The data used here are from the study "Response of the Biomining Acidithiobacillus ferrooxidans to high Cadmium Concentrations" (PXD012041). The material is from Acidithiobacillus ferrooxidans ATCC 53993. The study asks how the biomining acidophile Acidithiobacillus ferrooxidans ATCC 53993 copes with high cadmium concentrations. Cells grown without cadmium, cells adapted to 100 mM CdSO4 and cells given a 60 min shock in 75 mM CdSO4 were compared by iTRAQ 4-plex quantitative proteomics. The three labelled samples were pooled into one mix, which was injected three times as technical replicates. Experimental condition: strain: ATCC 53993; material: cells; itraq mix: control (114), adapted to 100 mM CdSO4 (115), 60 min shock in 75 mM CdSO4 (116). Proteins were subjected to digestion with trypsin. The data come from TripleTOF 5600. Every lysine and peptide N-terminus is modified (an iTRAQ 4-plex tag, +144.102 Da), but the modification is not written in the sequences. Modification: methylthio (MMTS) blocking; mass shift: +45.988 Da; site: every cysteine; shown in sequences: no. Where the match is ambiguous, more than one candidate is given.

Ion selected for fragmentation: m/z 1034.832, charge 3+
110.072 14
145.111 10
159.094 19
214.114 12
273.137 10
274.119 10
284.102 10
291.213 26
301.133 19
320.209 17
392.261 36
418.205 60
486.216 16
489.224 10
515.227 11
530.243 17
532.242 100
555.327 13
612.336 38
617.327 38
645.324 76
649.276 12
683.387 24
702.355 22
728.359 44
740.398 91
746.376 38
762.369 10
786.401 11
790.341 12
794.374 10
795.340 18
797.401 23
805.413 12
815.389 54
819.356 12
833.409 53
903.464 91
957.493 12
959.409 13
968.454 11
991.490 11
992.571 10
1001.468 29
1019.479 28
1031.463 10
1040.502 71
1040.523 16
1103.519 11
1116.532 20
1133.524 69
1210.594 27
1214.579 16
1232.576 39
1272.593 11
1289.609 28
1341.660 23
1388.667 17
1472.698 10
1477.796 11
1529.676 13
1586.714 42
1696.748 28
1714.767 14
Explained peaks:
110.072: imm(H)
159.094: imm(W)
291.213: y1
392.261: y2
418.205: b3
515.227: b4-NH3
532.242: b4
555.327: y3
612.336: y4
645.324: b5
683.387: y5
728.359: b6-H2O
740.398: y6
746.376: b6
805.413: a7
815.389: b7-H2O
833.409: b7
903.464: y7
991.490: a8
1001.468: b8-H2O
1019.479: b8
1040.523: y8
1133.524: b9
1214.579: b10-H2O
1232.576: b10
1272.593: b11-NH3
1289.609: b11
1341.660: y11
1388.667: b12
1472.698: y12
1586.714: y14
1714.767: y15
Match: GTDNLTSWNVGVQGGMMGIHYGAGYTK
Est. probability: 0.99
Lower-ranked matches: none found
Molecular formula: C130[13C]6H208N36[15N]2O41S2; Monoisotopic mass: 3101.4943 Da; Matched intensity: 68%; Backbone bonds with an ion: 21 of 26; Organism: Acidithiobacillus ferrooxidans; Neutral mass: 3101.474 Da; Stretches of unproven order: G1-D3, M17-I19